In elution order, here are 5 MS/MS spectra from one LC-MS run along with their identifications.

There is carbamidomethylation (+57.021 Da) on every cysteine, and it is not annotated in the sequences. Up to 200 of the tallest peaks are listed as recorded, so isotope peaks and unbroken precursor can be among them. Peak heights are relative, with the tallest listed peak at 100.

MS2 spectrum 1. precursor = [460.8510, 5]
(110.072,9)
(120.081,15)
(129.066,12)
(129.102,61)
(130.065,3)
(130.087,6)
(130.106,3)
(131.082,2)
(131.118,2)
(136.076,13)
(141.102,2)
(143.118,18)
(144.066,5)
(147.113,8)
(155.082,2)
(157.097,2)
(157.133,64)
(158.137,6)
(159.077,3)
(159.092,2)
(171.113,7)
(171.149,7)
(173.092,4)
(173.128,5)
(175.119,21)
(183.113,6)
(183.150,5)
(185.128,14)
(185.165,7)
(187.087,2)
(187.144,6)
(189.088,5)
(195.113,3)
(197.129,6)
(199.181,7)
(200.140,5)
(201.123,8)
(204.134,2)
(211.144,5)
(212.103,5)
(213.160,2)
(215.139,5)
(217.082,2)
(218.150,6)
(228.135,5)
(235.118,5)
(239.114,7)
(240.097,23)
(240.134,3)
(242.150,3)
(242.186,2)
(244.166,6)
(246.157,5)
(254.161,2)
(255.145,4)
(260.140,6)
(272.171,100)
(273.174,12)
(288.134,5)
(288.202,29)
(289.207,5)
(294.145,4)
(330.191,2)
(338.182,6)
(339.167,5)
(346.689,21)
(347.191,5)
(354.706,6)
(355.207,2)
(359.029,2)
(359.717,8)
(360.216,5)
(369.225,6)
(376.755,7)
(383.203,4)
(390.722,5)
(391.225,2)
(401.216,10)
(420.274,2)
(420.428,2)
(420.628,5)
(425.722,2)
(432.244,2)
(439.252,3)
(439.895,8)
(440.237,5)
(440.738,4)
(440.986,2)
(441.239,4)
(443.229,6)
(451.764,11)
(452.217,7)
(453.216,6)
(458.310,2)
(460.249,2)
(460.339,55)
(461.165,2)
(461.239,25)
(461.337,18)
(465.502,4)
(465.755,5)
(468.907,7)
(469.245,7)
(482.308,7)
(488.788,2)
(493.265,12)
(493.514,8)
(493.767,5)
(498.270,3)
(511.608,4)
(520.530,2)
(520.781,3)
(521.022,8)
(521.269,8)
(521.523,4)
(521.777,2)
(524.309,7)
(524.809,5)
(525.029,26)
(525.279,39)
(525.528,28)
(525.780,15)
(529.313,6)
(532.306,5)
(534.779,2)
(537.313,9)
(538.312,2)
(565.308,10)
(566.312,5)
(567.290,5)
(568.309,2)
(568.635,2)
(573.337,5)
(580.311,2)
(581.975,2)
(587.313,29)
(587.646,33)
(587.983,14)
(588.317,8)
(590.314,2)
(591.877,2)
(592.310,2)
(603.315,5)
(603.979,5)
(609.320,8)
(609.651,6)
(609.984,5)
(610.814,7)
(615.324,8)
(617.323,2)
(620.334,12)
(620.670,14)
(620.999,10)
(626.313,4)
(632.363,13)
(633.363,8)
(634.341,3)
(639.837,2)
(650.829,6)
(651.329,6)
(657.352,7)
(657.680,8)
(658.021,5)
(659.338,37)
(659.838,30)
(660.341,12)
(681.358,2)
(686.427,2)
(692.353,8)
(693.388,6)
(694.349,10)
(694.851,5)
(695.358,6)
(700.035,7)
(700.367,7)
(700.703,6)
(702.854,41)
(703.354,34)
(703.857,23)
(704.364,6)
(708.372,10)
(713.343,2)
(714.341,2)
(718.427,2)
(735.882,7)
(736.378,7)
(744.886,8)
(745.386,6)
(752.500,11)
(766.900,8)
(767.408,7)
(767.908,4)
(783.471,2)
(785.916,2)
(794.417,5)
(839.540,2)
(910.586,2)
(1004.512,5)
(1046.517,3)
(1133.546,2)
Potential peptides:
#1 ALQQVGGLKSPWRGEYKEPR isolated at M+1 (confidence 90%)
Modified residues: none | Formula: C103H163N31O29 | Cleavages seen: 13 of 19 | Taxon: Homo sapiens | Stretches of unproven order: A1-L2, G7-L8, W12-E15
Annotated peaks:
175.119	y1
272.171	y2
401.216	y3
529.313	y4
346.689	y5++
610.814	y9++
659.338	y10++
439.895	y10+++
702.854	y11++
468.907	y11+++
766.900	y12++
511.608	y12+++
568.309	y14+++
587.313	y15+++
620.334	y16+++
185.128	b2
254.161	y2-H2O
255.145	y2-NH3
383.203	y3-H2O
338.182	y5-NH3++
650.829	y10-NH3++
694.349	y11-NH3++
580.311	b6-NH3
157.133	a2
228.135	int GGL
440.237	int PWR
136.076	imm. Y
159.092	imm. W
158.137	a2 13C
273.174	y2 13C
347.191	y5++ 13C
469.245	y11+++ 13C
587.646	y15+++ 13C
587.983	y15+++ 13C2
588.317	y15+++ 13C3
620.670	y16+++ 13C
620.999	y16+++ 13C2
651.329	y10-NH3++ 13C
659.838	y10++ 13C
660.341	y10++ 13C2
694.851	y11-NH3++ 13C
695.358	y11-NH3++ 13C2
703.354	y11++ 13C
703.857	y11++ 13C2
704.364	y11++ 13C3
767.408	y12++ 13C
767.908	y12++ 13C2

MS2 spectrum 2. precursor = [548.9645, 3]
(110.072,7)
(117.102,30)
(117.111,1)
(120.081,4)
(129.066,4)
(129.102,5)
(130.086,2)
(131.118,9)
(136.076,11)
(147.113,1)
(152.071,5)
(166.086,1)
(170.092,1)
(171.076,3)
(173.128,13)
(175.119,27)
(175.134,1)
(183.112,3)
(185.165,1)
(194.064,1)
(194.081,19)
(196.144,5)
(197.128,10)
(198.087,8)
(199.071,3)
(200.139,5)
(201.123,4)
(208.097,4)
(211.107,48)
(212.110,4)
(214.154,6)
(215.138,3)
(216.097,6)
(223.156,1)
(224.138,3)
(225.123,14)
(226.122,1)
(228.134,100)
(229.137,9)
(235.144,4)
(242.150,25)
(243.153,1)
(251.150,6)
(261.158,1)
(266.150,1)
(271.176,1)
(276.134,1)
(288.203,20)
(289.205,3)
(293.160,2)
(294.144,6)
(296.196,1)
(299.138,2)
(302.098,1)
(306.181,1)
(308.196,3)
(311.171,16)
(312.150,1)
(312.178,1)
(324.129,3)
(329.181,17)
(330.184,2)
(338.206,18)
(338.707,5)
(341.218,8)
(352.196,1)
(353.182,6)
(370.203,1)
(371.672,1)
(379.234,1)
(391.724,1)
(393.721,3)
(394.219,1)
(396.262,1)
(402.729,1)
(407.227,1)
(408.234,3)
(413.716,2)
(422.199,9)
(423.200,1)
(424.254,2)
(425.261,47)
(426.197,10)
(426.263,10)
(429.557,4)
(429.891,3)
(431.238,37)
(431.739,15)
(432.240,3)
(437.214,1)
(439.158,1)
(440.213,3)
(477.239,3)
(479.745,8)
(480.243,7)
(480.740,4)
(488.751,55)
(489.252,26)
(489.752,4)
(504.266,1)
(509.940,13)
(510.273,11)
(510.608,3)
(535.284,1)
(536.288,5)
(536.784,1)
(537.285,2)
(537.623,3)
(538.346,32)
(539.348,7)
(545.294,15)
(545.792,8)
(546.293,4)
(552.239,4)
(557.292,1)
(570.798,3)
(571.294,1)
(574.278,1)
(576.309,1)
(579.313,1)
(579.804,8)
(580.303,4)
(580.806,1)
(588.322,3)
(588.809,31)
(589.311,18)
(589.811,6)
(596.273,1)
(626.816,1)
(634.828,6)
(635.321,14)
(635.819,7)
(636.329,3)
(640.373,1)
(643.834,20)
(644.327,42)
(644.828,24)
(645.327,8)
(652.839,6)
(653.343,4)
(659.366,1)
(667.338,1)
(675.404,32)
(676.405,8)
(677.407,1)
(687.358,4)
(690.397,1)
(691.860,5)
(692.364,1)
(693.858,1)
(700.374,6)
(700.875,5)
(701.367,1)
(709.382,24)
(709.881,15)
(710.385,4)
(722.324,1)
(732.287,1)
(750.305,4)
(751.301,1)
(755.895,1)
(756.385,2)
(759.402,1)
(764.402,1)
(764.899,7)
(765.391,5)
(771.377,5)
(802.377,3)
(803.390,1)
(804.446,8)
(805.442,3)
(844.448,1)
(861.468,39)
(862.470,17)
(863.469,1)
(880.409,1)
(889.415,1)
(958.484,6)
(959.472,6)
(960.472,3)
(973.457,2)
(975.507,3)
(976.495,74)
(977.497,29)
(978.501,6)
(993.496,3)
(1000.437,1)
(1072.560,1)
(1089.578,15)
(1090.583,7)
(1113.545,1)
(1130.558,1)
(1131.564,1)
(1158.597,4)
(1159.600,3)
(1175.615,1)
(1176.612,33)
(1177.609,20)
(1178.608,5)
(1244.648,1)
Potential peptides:
#1 VQIQSLN(+0.98)GEHLHIR (confidence 99%)
Modified residues: deamidation on N7 | Formula: C71H117N23O22 | Cleavages seen: 12 of 13 | Taxon: Homo sapiens | Stretches of unproven order: V1-Q2
Annotated peaks:
175.119	y1
288.203	y2
425.261	y3
538.346	y4
675.404	y5
338.206	y5++
804.446	y6
402.729	y6++
861.468	y7
431.238	y7++
976.495	y8
488.751	y8++
1089.578	y9
545.294	y9++
1176.612	y10
588.809	y10++
652.839	y11++
709.382	y12++
228.134	b2
341.218	b3
271.176	y2-NH3
408.234	y3-NH3
393.721	y6-H2O++
844.448	y7-NH3
958.484	y8-H2O
959.472	y8-NH3
479.745	y8-H2O++
1072.560	y9-NH3
536.288	y9-H2O++
1158.597	y10-H2O
579.804	y10-H2O++
643.834	y11-H2O++
644.327	y11-NH3++
700.374	y12-H2O++
764.402	y13-H2O++
764.899	y13-NH3++
211.107	b2-NH3
200.139	a2
173.128	int SL-CO
183.112	int SL-H2O
198.087	int QS-H2O
201.123	int SL
214.154	int QI-CO
216.097	int QS
223.156	int HL-CO
242.150	int QI
251.150	int HL
302.098	int N(+0.98)GE
311.171	int IQS-H2O
324.129	int GEH
329.181	int IQS
437.214	int GEHL
439.158	int N(+0.98)GEH
110.072	imm. H
212.110	b2-NH3 13C
229.137	b2 13C
243.153	int QI 13C
289.205	y2 13C
312.178	int IQS-H2O 13C
330.184	int IQS 13C
338.707	y5++ 13C
394.219	y6-H2O++ 13C
426.263	y3 13C
431.739	y7++ 13C
432.240	y7++ 13C2
480.243	y8-H2O++ 13C
480.740	y8-H2O++ 13C2
489.252	y8++ 13C
489.752	y8++ 13C2
539.348	y4 13C
545.792	y9++ 13C
546.293	y9++ 13C2
580.303	y10-H2O++ 13C
580.806	y10-H2O++ 13C2
589.311	y10++ 13C
589.811	y10++ 13C2
644.828	y11-NH3++ 13C
645.327	y11-NH3++ 13C2
653.343	y11++ 13C
676.405	y5 13C
677.407	y5 13C2
700.875	y12-H2O++ 13C
709.881	y12++ 13C
710.385	y12++ 13C2
862.470	y7 13C
863.469	y7 13C2
960.472	y8-NH3 13C
977.497	y8 13C
978.501	y8 13C2
1090.583	y9 13C
1159.600	y10-H2O 13C
1177.609	y10 13C
1178.608	y10 13C2

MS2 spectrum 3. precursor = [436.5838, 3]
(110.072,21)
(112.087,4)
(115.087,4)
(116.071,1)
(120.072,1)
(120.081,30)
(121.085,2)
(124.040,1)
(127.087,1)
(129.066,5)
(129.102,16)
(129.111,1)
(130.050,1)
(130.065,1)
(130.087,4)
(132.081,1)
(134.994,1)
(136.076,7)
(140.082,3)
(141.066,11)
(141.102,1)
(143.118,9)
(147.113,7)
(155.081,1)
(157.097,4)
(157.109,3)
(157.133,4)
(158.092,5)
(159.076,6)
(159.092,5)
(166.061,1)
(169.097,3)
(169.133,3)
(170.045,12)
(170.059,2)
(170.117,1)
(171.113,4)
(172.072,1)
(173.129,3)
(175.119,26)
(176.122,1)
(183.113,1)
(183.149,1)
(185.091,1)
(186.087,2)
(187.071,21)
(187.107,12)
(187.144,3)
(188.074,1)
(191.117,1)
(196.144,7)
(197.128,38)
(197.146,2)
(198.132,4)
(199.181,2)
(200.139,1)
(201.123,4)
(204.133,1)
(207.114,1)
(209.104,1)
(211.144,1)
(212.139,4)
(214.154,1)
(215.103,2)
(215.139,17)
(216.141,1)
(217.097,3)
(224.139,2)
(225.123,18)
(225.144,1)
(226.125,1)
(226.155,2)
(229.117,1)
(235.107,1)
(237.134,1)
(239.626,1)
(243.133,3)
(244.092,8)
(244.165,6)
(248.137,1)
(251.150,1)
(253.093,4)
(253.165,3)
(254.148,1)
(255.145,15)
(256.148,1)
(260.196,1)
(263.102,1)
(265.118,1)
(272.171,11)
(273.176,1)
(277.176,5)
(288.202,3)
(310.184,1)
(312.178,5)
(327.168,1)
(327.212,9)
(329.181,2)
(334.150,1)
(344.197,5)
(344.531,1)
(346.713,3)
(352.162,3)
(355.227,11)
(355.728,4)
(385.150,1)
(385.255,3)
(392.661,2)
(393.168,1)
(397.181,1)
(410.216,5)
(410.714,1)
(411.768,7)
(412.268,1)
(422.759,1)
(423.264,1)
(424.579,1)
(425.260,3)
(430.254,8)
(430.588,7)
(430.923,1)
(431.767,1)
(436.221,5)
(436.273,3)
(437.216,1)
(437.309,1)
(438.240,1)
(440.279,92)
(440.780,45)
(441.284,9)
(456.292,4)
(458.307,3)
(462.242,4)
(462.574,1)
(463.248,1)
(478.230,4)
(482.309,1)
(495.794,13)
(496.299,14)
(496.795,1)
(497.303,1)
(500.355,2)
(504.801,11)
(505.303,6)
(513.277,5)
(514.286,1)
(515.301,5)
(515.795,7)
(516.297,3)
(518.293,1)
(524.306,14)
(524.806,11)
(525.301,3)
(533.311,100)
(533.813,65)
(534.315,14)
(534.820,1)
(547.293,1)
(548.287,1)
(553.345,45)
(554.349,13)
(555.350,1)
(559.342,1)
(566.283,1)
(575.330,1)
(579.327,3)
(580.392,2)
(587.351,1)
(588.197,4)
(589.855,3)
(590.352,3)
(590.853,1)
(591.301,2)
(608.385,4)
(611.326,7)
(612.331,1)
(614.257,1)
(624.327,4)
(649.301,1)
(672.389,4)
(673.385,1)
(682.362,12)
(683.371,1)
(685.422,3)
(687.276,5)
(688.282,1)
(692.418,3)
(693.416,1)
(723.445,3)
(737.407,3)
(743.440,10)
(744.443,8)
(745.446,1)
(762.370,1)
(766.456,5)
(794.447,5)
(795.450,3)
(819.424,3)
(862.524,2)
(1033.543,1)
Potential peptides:
#1 Q(+0.98)LGEGLRPALPR (confidence 99%)
Modified residues: deamidation on Q1 | Formula: C57H98N18O17 | Cleavages seen: 11 of 11 | Taxon: Homo sapiens | Stretches of unproven order: none
Annotated peaks:
175.119	y1
272.171	y2
385.255	y3
456.292	y4
553.345	y5
277.176	y5++
355.227	y6++
411.768	y7++
440.279	y8++
504.801	y9++
533.311	y10++
589.855	y11++
243.133	b2
157.109	y1-H2O
158.092	y1-NH3
255.145	y2-NH3
692.418	y6-NH3
346.713	y6-NH3++
862.524	y8-NH3
431.767	y8-NH3++
495.794	y9-H2O++
524.306	y10-H2O++
225.123	b2-H2O
215.139	a2
141.102	int PA-CO
143.118	int LG-CO
159.076	int GE-CO
169.097	int PA
171.113	int LG
183.149	int LP-CO
187.071	int GE
211.144	int LP
244.092	int GEG
327.212	int GLR
112.087	imm. R-NH3
176.122	y1 13C
188.074	int GE 13C
216.141	a2 13C
226.125	b2-H2O 13C
256.148	y2-NH3 13C
273.176	y2 13C
355.728	y6++ 13C
412.268	y7++ 13C
440.780	y8++ 13C
441.284	y8++ 13C2
496.299	y9-H2O++ 13C
505.303	y9++ 13C
524.806	y10-H2O++ 13C
533.813	y10++ 13C
534.315	y10++ 13C2
534.820	y10++ 13C3
554.349	y5 13C
555.350	y5 13C2
590.352	y11++ 13C
590.853	y11++ 13C2
693.416	y6-NH3 13C

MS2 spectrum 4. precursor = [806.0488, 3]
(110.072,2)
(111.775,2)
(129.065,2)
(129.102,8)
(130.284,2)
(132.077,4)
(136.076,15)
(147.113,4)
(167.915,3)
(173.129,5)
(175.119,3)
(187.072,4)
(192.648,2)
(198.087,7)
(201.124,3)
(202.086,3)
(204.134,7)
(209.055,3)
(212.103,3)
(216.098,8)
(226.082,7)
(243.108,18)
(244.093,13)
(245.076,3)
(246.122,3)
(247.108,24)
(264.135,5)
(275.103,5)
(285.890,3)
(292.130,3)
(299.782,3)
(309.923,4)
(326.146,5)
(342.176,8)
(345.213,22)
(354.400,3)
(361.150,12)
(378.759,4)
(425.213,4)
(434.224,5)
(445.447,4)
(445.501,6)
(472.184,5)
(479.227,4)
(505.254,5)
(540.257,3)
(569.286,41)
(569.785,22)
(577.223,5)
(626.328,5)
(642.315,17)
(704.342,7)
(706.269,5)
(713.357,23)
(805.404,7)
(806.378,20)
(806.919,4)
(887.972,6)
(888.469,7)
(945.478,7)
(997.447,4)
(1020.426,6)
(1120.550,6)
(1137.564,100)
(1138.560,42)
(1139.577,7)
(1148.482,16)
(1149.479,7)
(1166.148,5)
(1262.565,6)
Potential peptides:
#1 QYSQSESLDQIPNNVAHATEGK (confidence 90%)
Modified residues: none | Formula: C101H158N30O39 | Cleavages seen: 7 of 21 | Taxon: Homo sapiens | Stretches of unproven order: Q1-Y2, S3-I11, P12-V15, H17-A18, T19-E20
Annotated peaks:
147.113	y1
204.134	y2
434.224	y4
642.315	y6
713.357	y7
1137.564	y11
569.286	y11++
292.130	b2
129.102	y1-H2O
275.103	b2-NH3
361.150	b3-H2O
577.223	b5-NH3
706.269	b6-NH3
1020.426	b9-H2O
1148.482	b10-H2O
264.135	a2
173.129	int SL-CO
187.072	int EG
198.087	int SQ-H2O
201.124	int SL
212.103	int PN
216.098	int SQ
244.093	int DQ
326.146	int PNN
425.213	int PNNV
110.072	imm. H
136.076	imm. Y
569.785	y11++ 13C
1138.560	y11 13C
1149.479	b10-H2O 13C

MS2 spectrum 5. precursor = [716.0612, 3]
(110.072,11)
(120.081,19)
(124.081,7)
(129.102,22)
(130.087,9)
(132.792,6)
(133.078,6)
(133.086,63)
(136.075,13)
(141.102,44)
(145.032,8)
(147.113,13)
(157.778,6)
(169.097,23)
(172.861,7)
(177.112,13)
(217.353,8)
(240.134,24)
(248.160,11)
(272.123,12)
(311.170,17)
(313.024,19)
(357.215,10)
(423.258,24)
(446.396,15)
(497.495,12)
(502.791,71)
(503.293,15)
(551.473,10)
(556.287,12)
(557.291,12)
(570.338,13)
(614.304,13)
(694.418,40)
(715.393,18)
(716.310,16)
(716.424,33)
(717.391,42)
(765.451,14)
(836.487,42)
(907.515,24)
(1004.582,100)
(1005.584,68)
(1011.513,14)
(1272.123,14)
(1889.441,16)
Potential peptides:
#1 VGDIATGISSQIPAAAFSLVTK (confidence 90%)
Modified residues: none | Formula: C96H160N24O31 | Cleavages seen: 10 of 21 | Taxon: Homo sapiens | Stretches of unproven order: V1-D3, I4-T6, I8-I12, F17-V20
Annotated peaks:
147.113	y1
248.160	y2
694.418	y6
765.451	y7
836.487	y8
907.515	y9
1004.582	y10
502.791	y10++
272.123	b3
557.291	b6
614.304	b7
130.087	y1-NH3
1011.513	b11-H2O
129.102	a2
141.102	int PA-CO
169.097	int PA
240.134	int PAA
311.170	int PAAA
120.081	imm. F
503.293	y10++ 13C
1005.584	y10 13C

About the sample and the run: The biological source of the sample is Homo sapiens. The enzyme used for digestion was trypsin. Peptide fragmentation: HCD.